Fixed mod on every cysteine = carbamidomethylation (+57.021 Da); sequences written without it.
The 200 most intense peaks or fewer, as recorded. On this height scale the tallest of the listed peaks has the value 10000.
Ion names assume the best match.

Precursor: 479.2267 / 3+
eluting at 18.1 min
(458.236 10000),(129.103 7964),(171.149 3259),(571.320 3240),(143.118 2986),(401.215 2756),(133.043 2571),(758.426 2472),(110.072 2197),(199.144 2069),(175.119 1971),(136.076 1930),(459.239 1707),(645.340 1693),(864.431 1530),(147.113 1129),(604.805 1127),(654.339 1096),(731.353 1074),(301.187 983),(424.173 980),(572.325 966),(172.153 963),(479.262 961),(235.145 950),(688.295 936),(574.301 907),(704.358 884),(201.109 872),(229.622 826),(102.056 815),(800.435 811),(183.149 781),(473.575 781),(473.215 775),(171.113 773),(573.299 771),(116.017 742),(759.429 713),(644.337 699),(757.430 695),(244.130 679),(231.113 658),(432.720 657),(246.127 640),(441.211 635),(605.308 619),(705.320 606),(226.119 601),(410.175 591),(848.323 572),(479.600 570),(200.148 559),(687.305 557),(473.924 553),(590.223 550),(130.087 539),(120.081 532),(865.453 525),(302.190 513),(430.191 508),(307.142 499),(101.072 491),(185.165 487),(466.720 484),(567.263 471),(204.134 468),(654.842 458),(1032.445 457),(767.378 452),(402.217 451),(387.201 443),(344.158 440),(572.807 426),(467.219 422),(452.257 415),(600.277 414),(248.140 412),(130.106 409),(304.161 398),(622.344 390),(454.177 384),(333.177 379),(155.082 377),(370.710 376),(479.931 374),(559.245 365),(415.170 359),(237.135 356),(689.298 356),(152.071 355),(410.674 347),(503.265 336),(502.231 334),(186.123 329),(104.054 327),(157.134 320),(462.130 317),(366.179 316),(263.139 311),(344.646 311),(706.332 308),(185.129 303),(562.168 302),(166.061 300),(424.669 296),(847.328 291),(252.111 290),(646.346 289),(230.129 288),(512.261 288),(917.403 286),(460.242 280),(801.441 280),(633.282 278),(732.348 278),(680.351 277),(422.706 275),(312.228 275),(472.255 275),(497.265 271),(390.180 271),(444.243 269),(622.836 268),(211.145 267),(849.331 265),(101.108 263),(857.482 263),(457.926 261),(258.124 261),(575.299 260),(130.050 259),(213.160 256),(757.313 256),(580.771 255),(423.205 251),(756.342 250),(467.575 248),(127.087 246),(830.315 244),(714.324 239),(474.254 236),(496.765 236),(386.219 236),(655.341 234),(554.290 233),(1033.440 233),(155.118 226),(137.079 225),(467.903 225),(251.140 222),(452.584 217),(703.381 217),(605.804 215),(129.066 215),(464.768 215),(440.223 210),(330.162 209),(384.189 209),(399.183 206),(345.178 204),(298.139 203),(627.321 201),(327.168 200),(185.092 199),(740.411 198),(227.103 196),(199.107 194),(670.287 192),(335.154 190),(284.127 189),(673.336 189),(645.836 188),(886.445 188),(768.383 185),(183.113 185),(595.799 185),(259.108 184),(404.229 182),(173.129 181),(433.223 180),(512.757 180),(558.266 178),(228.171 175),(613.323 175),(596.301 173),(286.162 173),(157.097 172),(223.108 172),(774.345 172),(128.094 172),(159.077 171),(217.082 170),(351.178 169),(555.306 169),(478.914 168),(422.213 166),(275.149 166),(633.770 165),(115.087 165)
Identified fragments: 458.236 y4, 571.320 y5, 401.215 y3, 133.043 imm(C(cam)), 175.119 y1, 459.239 y4 13C, 731.353 y6, 424.173 b7-H2O^2, 572.325 y5 13C, 688.295 b6-NH3, 201.109 y3^2, 229.622 y4^2, 102.056 imm(E), 441.211 y4-NH3, 705.320 b6, 848.323 b7-NH3, 687.305 b6-H2O, 120.081 imm(F), 430.191 KN(deam)GE internal, 101.072 a1, 1032.445 y9, 402.217 y3 13C, 387.201 b3-NH3, 344.158 b6-H2O^2, 248.140 a2, 304.161 y2, 689.298 b6-NH3 13C, 502.231 b4-NH3, 462.130 N(deam)GEC internal, 366.179 y6^2, 706.332 b6 13C, 424.669 b7-NH3^2, 460.242 y4 13C2, 732.348 y6 13C, 849.331 b7-NH3 13C, 101.108 imm(K), 258.124 b2-H2O, 580.771 y10^2, 714.324 y6-NH3, 386.219 b3-H2O, 554.290 y5-NH3, 1033.440 y9 13C, 440.223 y4-H2O, 384.189 y3-NH3, 284.127 GPE internal, 259.108 b2-NH3, 404.229 b3, 558.266 b5-H2O, 286.162 y5^2
Proposed sequence: QFKN(deam)GECLGPER
Match probability: 40%

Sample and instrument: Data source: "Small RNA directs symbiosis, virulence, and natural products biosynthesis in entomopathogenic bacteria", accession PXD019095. Organism(s): Photorhabdus laumondii. The peptides come from proteins digested with trypsin. Data acquired on Q Exactive.